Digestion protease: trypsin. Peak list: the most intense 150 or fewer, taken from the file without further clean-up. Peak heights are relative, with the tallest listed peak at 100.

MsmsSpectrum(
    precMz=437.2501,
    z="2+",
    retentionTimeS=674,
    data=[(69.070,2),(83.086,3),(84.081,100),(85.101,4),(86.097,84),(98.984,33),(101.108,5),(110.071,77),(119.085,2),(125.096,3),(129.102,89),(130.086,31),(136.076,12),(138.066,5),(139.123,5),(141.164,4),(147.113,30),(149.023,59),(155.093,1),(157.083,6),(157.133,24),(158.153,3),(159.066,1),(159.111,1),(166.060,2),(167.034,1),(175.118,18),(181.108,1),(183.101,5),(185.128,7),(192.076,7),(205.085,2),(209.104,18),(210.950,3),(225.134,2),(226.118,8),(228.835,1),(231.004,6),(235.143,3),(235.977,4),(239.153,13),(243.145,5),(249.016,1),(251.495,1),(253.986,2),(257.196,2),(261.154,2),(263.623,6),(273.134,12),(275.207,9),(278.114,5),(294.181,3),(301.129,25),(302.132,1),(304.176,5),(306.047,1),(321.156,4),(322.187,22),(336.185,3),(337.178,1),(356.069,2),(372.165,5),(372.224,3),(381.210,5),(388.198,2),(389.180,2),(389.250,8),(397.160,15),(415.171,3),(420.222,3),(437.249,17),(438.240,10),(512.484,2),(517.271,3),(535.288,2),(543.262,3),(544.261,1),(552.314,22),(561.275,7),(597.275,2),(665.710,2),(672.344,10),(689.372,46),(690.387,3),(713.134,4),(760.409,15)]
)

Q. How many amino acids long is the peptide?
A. It has 7 residues.

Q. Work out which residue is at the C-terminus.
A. Lysine (K)

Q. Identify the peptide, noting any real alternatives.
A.
- LAHYNKK - 0.99

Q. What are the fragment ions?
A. {"84.08": "immonium K-NH3", "86.10": "immonium L/I", "101.11": "immonium K", "110.07": "immonium H", "129.10": "y1-H2O", "130.09": "y1-NH3", "136.08": "immonium Y", "147.11": "y1", "157.13": "a2", "181.11": "internal-AH-CO", "185.13": "b2", "209.10": "internal-AH", "243.15": "internal-NK", "257.20": "y2-H2O", "273.13": "internal-HY-CO", "275.21": "y2", "278.11": "internal-YN", "301.13": "internal-HY", "302.13": "internal-HY 13C", "304.18": "b3-H2O", "322.19": "b3", "372.17": "internal-AHY", "372.22": "y3-NH3", "389.25": "y3", "415.17": "internal-HYN", "437.25": "parent++", "535.29": "y4-NH3", "552.31": "y4", "672.34": "y5-NH3", "689.37": "y5", "760.41": "y6"}

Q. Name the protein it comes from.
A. Histone H2B (G4V6E9), residues 77 to 83.